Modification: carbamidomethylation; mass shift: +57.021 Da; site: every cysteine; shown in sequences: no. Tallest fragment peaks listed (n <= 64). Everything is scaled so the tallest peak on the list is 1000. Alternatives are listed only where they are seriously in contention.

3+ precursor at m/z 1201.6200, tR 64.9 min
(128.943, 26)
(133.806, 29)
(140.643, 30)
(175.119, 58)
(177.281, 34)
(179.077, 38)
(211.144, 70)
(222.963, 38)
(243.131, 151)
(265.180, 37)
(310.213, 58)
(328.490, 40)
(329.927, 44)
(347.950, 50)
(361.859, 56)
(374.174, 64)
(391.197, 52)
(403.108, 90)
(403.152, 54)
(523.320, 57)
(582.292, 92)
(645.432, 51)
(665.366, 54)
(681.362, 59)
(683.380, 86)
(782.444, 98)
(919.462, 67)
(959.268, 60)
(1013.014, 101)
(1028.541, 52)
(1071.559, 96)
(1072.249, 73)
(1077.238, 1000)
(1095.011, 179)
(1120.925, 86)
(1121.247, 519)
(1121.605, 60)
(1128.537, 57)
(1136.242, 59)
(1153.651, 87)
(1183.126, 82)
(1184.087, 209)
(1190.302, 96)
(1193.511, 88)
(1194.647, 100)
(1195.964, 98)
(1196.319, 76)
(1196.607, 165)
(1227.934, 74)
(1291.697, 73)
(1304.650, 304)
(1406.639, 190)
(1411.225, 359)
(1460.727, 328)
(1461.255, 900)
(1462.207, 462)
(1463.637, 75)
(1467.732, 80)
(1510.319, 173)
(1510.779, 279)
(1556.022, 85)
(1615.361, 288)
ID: ELMPLVVNVLENLDSVLSENQEHEVELELLR (0.60)
Observed mass: 3601.838 Da
Ion assignments:
m/z 175.119: y1+
m/z 243.131: b2+
m/z 310.213: int PLV
m/z 374.174: b3+
m/z 523.320: int PLVVN
m/z 665.366: b6-H2O+
m/z 683.380: b6+
m/z 782.444: b7+
m/z 919.462: y15++
m/z 1077.238: y28+++
m/z 1195.964: precursor-NH3+++
m/z 1304.650: y22++
m/z 1411.225: y24++
m/z 1460.727: y25++
m/z 1615.361: y28++

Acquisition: The sample material stems from Homo sapiens. Digestion enzyme: trypsin. MS/MS fragmentation: HCD.